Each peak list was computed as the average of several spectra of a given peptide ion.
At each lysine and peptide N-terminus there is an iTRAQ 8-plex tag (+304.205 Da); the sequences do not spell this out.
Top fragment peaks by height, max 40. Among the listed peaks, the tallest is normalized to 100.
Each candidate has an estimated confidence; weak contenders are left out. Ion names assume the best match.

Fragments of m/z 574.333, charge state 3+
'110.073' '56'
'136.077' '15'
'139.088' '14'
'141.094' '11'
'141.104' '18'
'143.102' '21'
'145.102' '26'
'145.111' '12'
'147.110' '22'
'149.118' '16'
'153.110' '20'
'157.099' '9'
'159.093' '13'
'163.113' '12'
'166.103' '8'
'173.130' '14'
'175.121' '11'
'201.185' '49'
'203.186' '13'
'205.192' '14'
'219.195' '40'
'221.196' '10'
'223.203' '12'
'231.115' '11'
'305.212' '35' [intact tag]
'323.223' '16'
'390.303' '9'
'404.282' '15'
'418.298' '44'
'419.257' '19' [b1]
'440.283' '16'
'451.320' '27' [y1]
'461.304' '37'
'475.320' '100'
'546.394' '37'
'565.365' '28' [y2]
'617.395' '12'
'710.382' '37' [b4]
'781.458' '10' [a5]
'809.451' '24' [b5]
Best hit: NFSGVFTVNK
Probability: 90%
Modifications: only the fixed ones; Elemental formula: C65[13C]14H125N19[15N]2O21; Calculated mass: 1719.9769 Da; Intensity explained: 20%; Backbone bonds with an ion: 5 of 9; Order not fixed by the main ion series: F2-G4, F6-V8

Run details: The sample under study is from Escherichia coli. For these spectra the fragmentation method was HCD.